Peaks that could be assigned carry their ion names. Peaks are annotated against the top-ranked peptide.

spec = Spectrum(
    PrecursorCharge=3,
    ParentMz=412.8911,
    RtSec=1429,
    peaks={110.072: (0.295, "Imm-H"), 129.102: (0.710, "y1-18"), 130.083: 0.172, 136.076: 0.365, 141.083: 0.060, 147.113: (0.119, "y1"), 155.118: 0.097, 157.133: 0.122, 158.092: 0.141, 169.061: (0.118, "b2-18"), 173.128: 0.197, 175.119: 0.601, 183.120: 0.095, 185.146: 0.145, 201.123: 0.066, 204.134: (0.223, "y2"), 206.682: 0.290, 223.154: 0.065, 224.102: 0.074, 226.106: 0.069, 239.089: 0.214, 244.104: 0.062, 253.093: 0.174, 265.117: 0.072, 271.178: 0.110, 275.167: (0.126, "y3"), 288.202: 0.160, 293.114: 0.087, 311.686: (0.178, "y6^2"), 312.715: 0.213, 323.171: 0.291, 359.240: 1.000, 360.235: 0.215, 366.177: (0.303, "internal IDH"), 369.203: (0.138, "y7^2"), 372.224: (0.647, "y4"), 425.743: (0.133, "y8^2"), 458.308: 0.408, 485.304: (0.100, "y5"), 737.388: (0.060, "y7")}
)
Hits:
  EGTVIDHIPAGK (confidence 99%)
Modifications: none; Theoretical neutral mass: 1235.6510 Da; Explained intensity: 36%; Bond coverage: 8 of 11; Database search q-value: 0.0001; Neutral mass: 1235.651 Da

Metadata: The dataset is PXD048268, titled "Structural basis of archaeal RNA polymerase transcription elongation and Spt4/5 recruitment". This sample is of Pyrococcus furiosus origin. The digestion used trypsin. Analysis was carried out on Q Exactive HF.